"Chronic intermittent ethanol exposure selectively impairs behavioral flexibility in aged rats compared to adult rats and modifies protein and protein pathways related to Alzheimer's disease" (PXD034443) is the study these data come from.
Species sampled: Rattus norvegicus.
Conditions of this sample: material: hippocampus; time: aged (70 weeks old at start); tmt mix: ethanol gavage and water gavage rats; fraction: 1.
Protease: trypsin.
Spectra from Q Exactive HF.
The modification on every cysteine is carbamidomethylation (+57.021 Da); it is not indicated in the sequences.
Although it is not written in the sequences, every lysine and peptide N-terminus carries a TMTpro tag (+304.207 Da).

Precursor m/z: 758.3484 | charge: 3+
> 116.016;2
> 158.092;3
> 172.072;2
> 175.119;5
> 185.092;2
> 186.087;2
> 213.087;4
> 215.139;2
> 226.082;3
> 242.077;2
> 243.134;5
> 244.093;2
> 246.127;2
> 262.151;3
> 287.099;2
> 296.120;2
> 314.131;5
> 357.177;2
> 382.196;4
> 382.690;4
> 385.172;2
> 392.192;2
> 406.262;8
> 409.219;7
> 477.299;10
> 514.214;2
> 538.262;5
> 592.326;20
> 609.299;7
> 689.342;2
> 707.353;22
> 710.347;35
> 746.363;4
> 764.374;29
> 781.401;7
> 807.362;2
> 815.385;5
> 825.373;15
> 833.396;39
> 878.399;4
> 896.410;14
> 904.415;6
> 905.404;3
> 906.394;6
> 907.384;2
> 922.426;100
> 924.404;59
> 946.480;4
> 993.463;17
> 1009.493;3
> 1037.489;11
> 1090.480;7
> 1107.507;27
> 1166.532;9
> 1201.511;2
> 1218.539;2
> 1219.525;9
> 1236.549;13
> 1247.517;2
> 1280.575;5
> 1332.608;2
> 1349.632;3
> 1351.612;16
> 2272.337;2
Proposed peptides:
* TADDGCLENAPDTAEFSR [secure, 99%]
Mass error: -0.2 ppm; Share of listed intensity explained: 85%; Cleavages seen: 17 of 17; Protein match: Neuroendocrine protein 7B2 (Scg5, P27682); Protein's organism: Rattus norvegicus; Precursor neutral mass: 2272.023 Da; Order taken from the database: none
Assigned peaks:
158.092 y1-17
175.119 y1
185.092 int. PD-28
186.087 int. NA
213.087 int. PD
215.139 int. LE-28
226.082 int. EN-18
243.134 int. LE
244.093 int. EN
262.151 y2
357.177 int. LEN
385.172 int. APDT
392.192 y3-17
406.262 b1
409.219 y3
477.299 b2
514.214 int. PDTAE
538.262 y4
592.326 b3
609.299 y5
689.342 b4-18
707.353 b4
710.347 y6
746.363 b5-18
764.374 b5
807.362 y7-18
825.373 y7
896.410 a6
904.415 y8-18
905.404 y8-17
906.394 b6-18
922.426 y8
924.404 b6
993.463 y9
1009.493 a7
1037.489 b7
1090.480 y10-17
1107.507 y10
1166.532 b8
1218.539 y11-18
1219.525 y11-17
1236.549 y11
1280.575 b9
1332.608 y12-17
1349.632 y12
1351.612 b10